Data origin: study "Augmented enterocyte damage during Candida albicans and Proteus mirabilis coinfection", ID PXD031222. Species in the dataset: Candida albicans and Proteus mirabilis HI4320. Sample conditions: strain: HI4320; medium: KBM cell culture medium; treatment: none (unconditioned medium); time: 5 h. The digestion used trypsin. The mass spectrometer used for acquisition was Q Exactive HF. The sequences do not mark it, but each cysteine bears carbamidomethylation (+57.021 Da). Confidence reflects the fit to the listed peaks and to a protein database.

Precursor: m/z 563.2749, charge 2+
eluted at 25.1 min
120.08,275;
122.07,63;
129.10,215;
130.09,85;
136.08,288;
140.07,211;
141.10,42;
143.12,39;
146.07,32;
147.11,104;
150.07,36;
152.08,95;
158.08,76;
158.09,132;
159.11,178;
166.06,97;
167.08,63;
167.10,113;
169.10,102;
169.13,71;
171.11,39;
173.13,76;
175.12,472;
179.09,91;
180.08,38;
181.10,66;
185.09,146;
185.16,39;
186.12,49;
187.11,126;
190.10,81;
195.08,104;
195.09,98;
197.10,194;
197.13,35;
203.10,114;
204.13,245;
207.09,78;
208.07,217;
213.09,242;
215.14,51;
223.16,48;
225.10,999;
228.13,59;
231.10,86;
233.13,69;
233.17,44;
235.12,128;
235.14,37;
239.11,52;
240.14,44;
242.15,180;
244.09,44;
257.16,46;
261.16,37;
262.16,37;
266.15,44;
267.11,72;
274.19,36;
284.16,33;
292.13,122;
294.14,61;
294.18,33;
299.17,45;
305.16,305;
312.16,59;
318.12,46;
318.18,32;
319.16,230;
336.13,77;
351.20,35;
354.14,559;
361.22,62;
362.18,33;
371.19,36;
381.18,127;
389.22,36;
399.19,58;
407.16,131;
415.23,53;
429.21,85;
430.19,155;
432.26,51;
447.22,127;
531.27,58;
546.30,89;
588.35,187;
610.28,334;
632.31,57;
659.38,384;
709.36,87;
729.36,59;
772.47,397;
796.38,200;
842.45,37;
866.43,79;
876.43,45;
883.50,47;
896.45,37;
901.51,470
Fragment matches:
129.10  y1-H2O
130.09  y1-NH3
136.08  imm Y
147.11  y1
186.12  y2-H2O
187.11  y2-NH3
203.10  a2
204.13  y2
213.09  b2-H2O
231.10  b2
312.16  b3-H2O
319.16  y3
399.19  b4-H2O
407.16  internal-YQD
429.21  y4-H2O
430.19  y4-NH3
447.22  y4
610.28  y5
709.36  y6
796.38  y7
Call: ETVSVYQDGK
Conf.: firm, 99%
Modified residues: none | Share of listed intensity explained: 25% | Backbone bonds with an ion: 8 of 9 | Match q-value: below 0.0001 | Protein match: LPS-assembly lipoprotein LptE (rlpB, B4EV13) | Protein positions: 83-92 | Residues whose order the peaks leave open: E1-T2
Probably mixed in: SHEIAGVASVR/2 at m/z 563.30, with y1 175.12, b2 225.10, y2 274.19, b3 354.14, y3 361.22, y4 432.26, y6 588.35, y7 659.38, y8 772.47, y9 901.51